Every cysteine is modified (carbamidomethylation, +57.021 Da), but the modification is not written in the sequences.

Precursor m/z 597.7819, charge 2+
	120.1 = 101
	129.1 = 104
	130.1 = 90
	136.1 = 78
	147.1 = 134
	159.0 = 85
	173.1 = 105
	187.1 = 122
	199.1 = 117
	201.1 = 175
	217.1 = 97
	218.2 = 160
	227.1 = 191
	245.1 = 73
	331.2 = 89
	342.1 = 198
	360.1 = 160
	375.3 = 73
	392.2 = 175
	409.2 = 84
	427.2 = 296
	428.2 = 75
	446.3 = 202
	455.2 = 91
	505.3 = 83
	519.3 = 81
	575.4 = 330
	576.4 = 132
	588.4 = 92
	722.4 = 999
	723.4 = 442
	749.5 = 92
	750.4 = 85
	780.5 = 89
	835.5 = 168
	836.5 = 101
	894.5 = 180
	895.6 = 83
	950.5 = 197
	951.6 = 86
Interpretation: EDDIFEDIAK
Chance of being right: 0.99
Other possibilities: none found
Mods: none
Chemical formula: C52H79N11O21
Precursor mass error: +3.4 ppm
Organism: Nitrosopumilus maritimus
Observed mass: 1193.549 Da
Order not fixed by the main ion series: E1-D2
Identified fragments:
F immonium	120.1
y1-H2O	129.1
y1	147.1
y2-NH3	201.1
a2	217.1
y2	218.2
b2-H2O	227.1
b2	245.1
y3	331.2
b3-H2O	342.1
b3	360.1
b6^2+	375.3
y4	446.3
b4-H2O	455.2
y5	575.4
y5 iso1	576.4
y6	722.4
y6 iso1	723.4
b6	749.5
y7	835.5
y7 iso1	836.5
y8	950.5
y8 iso1	951.6

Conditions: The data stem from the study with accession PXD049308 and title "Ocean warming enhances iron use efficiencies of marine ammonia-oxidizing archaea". The sample comes from Nitrosopumilus maritimus SCM1. The sample: strain: SCM1; material: whole cells; medium: trace metal clean medium with 1 mM ammonia. Proteins were subjected to digestion with trypsin. Data acquired on Orbitrap Fusion. Expect fragment mass errors of up to 0.5 m/z.